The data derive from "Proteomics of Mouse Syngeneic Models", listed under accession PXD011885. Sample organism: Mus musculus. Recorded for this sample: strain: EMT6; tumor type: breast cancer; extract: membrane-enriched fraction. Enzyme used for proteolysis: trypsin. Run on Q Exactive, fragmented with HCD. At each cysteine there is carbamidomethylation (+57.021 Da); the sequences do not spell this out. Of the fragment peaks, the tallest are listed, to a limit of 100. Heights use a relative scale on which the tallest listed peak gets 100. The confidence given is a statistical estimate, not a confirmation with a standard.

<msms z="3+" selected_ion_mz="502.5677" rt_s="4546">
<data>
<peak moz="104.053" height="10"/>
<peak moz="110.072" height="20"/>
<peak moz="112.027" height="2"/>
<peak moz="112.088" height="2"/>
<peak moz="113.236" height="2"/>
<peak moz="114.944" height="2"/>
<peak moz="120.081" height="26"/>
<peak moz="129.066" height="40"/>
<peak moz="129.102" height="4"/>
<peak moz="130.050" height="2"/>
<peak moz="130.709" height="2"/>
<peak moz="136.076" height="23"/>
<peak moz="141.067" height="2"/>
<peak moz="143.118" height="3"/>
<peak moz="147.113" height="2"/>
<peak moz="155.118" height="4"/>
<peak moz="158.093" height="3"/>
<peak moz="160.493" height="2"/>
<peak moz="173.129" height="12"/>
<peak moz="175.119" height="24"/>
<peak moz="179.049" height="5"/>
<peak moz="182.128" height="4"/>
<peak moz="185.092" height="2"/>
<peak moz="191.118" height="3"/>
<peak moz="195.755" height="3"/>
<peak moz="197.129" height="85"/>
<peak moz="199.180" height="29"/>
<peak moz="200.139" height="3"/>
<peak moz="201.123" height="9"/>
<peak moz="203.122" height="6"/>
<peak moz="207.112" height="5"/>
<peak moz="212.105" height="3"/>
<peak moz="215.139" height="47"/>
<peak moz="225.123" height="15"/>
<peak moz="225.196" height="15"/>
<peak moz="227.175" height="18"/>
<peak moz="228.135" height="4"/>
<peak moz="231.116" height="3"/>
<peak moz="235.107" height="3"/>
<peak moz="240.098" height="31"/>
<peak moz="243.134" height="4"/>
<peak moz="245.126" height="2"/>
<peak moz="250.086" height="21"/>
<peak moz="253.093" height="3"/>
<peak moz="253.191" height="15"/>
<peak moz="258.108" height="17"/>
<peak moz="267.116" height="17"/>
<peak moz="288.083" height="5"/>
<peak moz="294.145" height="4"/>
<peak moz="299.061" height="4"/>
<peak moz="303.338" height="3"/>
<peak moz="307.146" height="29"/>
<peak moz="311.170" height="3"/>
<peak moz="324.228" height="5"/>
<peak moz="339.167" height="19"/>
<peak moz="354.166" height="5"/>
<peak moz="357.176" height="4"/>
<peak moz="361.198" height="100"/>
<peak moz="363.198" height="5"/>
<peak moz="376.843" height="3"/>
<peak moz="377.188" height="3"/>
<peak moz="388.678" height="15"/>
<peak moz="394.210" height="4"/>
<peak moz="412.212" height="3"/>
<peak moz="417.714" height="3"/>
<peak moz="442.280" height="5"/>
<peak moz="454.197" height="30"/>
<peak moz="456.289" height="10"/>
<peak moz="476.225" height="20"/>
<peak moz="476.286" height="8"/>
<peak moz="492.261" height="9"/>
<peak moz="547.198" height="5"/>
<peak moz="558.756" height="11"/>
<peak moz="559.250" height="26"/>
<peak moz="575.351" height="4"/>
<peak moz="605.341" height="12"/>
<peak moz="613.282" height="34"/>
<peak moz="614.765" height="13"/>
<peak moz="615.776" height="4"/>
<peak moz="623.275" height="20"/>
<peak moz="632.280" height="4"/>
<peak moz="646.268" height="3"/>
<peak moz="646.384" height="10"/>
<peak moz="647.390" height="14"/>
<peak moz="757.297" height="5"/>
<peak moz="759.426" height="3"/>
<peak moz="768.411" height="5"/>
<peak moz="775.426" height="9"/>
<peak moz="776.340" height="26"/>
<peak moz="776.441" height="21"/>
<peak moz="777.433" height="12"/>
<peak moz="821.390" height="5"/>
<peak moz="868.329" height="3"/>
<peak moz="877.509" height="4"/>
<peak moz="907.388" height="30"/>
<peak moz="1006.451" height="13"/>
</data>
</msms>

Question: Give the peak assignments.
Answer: 175.119 (y1 +R), 361.198 (y2 +W), 476.225 (y3 +D), 613.282 (y4 +H), 307.146 (y4^2), 388.678 (y5^2 +Y), 907.388 (y6 +M), 454.197 (y6^2), 1006.451 (y7 +V), 632.280 (y9^2 +EQ), 243.134 (b2 +EI), 158.093 (y1-NH3), 558.756 (y8-H2O^2), 559.250 (y8-NH3^2), 623.275 (y9-H2O^2), 225.123 (b2-H2O), 354.166 (b3-H2O), 215.139 (a2), 200.139 (QV-CO internal), 203.122 (VM-CO internal), 228.135 (QV internal), 231.116 (VM internal), 240.098 (EQ-H2O internal), 253.093 (HD internal), 258.108 (EQ internal), 339.167 (EQV-H2O internal), 357.176 (EQV internal), 547.198 (MYHD internal), 104.053 (imm(M)), 110.072 (imm(H)), 112.088 (imm(R-NH3)), 136.076 (imm(Y))

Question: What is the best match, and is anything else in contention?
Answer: EIEQVMYHDWR, probability 0.99

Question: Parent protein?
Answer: Small ribosomal subunit protein mS34 (Mrps34, Q9JIK9), residues 130 to 140.